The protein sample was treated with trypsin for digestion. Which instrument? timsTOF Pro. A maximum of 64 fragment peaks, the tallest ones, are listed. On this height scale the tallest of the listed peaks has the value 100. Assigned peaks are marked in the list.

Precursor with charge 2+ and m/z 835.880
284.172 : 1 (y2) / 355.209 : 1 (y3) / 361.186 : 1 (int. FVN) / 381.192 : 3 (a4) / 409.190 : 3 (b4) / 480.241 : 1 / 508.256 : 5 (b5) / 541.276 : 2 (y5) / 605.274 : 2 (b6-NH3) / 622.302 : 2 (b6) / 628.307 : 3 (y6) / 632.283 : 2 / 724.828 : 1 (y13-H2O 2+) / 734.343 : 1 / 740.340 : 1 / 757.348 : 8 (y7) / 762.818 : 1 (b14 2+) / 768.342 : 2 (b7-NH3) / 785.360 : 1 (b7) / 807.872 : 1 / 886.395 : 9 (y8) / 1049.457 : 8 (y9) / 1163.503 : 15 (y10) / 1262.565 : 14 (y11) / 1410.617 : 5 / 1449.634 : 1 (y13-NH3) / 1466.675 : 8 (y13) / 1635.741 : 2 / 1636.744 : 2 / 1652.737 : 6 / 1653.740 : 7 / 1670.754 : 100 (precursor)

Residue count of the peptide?
Length: 15 residues.

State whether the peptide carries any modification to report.
No, none to report.

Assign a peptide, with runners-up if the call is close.
1. GFGFVNYEESDAAHK, probability 0.99

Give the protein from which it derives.
Polyadenylate-binding protein (AM587_10014816, W2N959), residues 265 to 279.

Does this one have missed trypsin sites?
There are none.